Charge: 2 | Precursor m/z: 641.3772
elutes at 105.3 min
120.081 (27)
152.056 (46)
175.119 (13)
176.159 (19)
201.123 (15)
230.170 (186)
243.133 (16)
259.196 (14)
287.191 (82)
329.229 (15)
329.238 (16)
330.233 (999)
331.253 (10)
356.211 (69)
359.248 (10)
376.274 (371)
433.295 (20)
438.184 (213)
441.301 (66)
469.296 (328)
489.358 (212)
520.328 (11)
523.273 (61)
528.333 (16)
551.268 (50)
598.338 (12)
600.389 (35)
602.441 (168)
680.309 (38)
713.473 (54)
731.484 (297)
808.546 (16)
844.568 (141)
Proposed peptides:
1. (+229.16)-GC(+47.98)LELIK(+229.16) 0.90
Monoisotopic mass: 1280.7416 Da; Bonds covered: 6 of 6; Observed mass: 1280.740 Da
Peak labels: y1 at 376.274, y4 at 731.484, b2 at 438.184, y2 at 489.358, cleaved tag at 230.170, y3 at 602.441, y5 at 844.568, b1 at 287.191, a3 at 523.273, y4-H2O at 713.473, b3 at 551.268, b4 at 680.309, LE internal at 243.133, a1 at 259.196, y1-NH3 at 359.248

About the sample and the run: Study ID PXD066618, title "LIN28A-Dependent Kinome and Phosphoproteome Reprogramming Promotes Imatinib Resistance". This sample is of Homo sapiens origin. Recorded for this sample: material: cells; medium: IMDM with GlutaMAX and 10% fetal bovine serum; extract: pSer/pThr phosphopeptides (Ti4+-IMAC). The proteins underwent trypsin digestion. Acquisition details: instrument Q Exactive Plus, fragmentation HCD.